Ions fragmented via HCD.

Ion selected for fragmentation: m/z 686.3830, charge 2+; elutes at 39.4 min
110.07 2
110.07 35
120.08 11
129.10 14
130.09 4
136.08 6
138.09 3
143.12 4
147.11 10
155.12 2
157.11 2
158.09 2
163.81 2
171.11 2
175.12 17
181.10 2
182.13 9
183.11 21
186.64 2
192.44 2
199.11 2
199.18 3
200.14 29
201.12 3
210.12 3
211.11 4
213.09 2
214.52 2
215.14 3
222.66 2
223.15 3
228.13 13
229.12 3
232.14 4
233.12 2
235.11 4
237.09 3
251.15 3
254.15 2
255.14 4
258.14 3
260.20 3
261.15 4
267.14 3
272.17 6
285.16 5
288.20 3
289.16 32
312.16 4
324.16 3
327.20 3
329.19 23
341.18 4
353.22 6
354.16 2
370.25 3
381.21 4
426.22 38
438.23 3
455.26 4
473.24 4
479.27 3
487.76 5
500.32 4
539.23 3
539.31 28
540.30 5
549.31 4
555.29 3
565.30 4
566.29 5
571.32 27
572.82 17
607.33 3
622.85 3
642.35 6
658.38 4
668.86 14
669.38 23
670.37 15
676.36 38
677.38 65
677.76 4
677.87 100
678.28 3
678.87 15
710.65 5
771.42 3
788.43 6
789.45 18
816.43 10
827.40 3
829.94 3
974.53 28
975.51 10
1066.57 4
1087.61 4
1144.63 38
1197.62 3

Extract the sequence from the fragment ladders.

Precursor neutral mass is 1370.751 Da (m/z 686.3830, charge state 2+).

y-ion ladder, read starting at the C-terminus, from H2O plus a proton (19.018):
y1 175.12: +156.10 = R
y2 232.14: +57.02 = G
y3 289.16: +57.02 = G
y4 426.22: +137.06 = H
y5 539.31: +113.09 = L/I
y6 676.36: +137.05 = H
y7 789.45: +113.09 = L/I
y9 974.53: +185.08 = a gap that could be A + N, or G + Q
y10 1087.61: +113.08 = L/I
y11 1144.63: +57.02 = G
Spacing between the final y ion and MH+: 227.13 = a gap that could be A + R, or L/I + N, or Q + V

b ions read from the N-terminal end; the starting point is a proton (1.007):
b2 228.13: +227.12 = a gap that could be A + R, or L/I + N, or Q + V
b3 285.16: +57.03 = G
b5 455.26: +170.10 = a gap that could be A + V, or G + L/I

Joining the ladders at b 455.26 and y 974.53: 57.02 = G
Joining the ladders at b 455.26 and y 789.45: 128.06 = Q

Result: {227.12}GLGQLHLHGGR, incomplete where a mass is shown. L = Leu or Ile.

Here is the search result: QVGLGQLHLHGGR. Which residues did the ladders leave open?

227.12: QV, 227.127 by calculation
Peptide mass: 1370.753 Da (calculated).

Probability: 99%
Interpreted peaks: 677.87 (precursor-NH3^2+) | 677.38 (precursor-H2O^2+) | 676.36 (y6) | 426.22 (y4) | 1144.63 (y11) | 110.07 (imm. H) | 289.16 (y3) | 200.14 (a2) | 539.31 (y5) | 974.53 (y9) | 789.45 (y7) | 175.12 (y1) | 572.82 (y11^2+) | 228.13 (b2) | 816.43 (b8-NH3) | 566.29 (b6-NH3) | 487.76 (y9^2+) | 285.16 (b3) | 1087.61 (y10) | 381.21 (b4-NH3) | 232.14 (y2) | 455.26 (b5) | 1066.57 (b10-NH3) | 565.30 (b6-H2O) | 143.12 (int GL-CO) | 211.11 (b2-NH3) | 267.14 (b3-H2O) | 251.15 (int LH) | 438.23 (b5-NH3) | 223.15 (int LH-CO) | 210.12 (b2-H2O) | 171.11 (int GL) | 158.09 (y1-NH3) | 157.11 (y1-H2O)